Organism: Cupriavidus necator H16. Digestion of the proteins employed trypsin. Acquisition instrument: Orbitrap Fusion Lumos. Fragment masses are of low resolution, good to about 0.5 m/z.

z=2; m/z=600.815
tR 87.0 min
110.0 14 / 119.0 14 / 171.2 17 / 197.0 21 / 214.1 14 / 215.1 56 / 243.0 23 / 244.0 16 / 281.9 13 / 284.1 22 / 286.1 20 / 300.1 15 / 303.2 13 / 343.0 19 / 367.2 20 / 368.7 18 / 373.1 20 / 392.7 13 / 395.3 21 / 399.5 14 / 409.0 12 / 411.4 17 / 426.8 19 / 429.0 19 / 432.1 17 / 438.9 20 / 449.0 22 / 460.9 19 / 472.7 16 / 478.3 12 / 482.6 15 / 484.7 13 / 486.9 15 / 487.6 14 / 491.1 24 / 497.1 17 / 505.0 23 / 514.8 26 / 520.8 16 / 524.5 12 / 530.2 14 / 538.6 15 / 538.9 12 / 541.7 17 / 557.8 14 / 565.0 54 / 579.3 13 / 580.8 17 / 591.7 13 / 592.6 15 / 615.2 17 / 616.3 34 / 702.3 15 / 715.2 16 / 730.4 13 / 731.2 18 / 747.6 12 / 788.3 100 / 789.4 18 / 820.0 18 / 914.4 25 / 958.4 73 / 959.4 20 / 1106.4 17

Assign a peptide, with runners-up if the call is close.
EIGLGDAIEAGR (high)

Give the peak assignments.
788.3 → y(8)
958.4 → y(10)
215.1 → a(2)
616.3 → y(6)
243.0 → b(2)
959.4 → y(10)+i
286.1 → y(3)-NH3
731.2 → y(7)
789.4 → y(8)+i
432.1 → y(4)
300.1 → b(3)
214.1 → y(2)-H2O
591.7 → parent-H2O(2+)
303.2 → y(3)

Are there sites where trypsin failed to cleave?
No.

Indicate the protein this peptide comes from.
Alcohol dehydrogenase (H16_A3330, Q0K6H2), residues 305 to 316.

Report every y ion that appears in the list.
y3, y4, y6, y7, y8 and y10.

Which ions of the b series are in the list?
b2 and b3.